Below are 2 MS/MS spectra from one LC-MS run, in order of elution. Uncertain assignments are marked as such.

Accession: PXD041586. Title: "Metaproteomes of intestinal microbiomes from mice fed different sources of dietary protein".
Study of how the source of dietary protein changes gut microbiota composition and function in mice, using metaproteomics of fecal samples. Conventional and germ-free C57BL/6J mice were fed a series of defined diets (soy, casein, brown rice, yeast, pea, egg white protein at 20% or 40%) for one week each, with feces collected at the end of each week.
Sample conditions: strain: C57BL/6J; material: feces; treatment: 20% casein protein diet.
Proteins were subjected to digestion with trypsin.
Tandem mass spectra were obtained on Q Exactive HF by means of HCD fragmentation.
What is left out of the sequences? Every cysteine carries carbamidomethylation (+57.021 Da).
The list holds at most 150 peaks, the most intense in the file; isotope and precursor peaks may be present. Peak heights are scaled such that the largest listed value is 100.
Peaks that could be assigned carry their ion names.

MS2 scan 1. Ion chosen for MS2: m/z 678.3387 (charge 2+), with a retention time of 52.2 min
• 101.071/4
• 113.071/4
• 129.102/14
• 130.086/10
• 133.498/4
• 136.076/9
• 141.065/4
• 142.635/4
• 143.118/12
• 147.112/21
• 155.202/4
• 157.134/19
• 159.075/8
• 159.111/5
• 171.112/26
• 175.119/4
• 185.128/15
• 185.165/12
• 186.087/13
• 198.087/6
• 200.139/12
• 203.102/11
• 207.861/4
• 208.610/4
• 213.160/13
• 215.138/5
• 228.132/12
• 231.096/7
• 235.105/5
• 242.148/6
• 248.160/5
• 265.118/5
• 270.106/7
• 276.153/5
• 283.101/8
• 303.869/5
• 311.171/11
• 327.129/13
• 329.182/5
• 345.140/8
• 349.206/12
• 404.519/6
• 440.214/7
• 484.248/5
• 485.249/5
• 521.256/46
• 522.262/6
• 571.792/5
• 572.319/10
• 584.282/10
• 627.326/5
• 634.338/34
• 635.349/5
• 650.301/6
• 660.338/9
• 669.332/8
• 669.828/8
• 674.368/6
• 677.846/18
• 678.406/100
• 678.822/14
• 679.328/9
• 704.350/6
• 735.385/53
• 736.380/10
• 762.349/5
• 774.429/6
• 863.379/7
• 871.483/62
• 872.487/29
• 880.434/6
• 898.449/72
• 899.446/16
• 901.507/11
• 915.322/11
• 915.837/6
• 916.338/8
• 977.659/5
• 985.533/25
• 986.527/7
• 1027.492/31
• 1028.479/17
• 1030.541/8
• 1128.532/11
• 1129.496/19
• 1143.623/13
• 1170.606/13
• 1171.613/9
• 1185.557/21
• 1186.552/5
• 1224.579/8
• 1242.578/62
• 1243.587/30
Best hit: none found
Precursor neutral mass: 1354.663 Da

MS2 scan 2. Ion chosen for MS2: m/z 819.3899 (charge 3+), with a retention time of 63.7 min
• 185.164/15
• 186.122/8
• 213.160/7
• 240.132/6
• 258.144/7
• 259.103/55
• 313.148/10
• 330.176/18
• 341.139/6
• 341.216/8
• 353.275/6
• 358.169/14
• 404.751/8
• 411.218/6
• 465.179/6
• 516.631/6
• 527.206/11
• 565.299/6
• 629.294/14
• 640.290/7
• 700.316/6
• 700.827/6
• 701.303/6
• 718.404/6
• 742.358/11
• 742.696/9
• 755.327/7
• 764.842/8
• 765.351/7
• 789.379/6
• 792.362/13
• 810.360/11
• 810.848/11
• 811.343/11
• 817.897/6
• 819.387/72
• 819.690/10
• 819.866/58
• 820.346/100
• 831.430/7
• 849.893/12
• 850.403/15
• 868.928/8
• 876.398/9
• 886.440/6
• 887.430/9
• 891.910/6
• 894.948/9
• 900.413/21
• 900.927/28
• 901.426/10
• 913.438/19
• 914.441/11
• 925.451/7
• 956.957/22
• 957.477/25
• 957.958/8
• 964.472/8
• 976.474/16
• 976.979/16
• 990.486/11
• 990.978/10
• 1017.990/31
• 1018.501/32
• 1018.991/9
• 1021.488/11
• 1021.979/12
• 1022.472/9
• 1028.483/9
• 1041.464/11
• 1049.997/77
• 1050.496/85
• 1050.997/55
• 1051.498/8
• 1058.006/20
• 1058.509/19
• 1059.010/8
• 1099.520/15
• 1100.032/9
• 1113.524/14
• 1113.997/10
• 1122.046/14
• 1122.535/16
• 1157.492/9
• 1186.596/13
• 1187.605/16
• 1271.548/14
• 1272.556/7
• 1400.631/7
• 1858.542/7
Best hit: unknown
Precursor neutral mass: 2455.148 Da